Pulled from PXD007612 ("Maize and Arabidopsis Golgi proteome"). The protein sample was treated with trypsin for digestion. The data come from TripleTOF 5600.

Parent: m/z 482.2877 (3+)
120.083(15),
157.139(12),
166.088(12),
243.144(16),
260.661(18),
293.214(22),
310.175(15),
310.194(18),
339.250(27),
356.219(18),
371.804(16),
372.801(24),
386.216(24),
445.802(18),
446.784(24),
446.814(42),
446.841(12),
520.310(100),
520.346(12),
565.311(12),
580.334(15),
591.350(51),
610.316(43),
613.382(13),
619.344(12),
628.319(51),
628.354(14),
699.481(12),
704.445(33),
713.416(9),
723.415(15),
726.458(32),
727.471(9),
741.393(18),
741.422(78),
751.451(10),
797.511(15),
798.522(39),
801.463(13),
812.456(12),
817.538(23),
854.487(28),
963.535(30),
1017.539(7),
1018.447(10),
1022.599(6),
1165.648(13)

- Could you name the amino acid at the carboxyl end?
  Y, tyrosine.

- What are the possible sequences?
  LGSQLEILAPIKY
ID confidence: 99%
Other contenders: none found

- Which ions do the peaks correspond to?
  260.661 y4^2, 310.175 y2, 356.219 int. LEI, 386.216 b4, 520.310 y4, 591.350 y5, 610.316 b6-H2O, 628.319 b6, 704.445 y6, 713.416 a7, 723.415 b7-H2O, 741.422 b7, 817.538 y7, 854.487 b8, 1022.599 b10